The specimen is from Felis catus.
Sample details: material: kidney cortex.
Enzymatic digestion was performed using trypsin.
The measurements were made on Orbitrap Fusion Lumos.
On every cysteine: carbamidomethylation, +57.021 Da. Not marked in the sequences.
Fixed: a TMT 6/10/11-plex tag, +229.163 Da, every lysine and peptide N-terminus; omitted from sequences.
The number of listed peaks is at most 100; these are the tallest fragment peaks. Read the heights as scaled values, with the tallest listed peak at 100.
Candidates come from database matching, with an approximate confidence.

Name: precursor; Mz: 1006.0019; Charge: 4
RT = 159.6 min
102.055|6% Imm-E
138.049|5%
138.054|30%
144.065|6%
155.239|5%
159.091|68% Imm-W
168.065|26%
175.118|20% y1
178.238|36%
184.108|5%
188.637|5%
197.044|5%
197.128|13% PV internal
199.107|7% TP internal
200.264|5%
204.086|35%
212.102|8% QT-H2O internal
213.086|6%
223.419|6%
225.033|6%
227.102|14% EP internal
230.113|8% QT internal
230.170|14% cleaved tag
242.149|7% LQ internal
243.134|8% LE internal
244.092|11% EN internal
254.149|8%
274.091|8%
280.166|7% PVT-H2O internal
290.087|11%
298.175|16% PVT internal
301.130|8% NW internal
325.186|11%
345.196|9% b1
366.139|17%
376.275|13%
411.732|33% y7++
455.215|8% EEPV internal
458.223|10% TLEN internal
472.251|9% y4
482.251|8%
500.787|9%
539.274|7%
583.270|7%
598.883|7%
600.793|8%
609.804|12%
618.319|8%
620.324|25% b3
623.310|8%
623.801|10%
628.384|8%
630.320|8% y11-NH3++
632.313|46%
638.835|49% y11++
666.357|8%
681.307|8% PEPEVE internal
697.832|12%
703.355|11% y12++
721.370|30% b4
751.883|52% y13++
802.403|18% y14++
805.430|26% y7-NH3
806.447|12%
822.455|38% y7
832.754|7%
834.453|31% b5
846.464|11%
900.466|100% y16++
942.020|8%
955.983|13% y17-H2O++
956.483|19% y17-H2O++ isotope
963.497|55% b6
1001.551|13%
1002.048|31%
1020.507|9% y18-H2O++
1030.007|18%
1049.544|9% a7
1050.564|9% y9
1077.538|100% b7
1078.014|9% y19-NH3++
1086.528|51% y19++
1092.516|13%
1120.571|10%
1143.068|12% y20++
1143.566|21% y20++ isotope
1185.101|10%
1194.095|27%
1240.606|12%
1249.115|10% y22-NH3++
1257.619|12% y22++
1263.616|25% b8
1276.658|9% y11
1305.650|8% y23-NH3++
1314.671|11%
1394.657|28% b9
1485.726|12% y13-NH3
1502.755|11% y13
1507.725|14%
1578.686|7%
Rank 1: DFQTLENWMLQTLNEEPVTPEPEVEPPRAPER - firm
Elemental formula: C175[13C]4H275N44[15N]O58S | Calculated monoisotopic mass: 4019.9778 Da | Bonds covered: 20 of 31 | Source protein: protein disulfide-isomerase (TXNDC5, A0ABI7XHH0) | Residues: 159-190 | Neutral mass: 4019.978 Da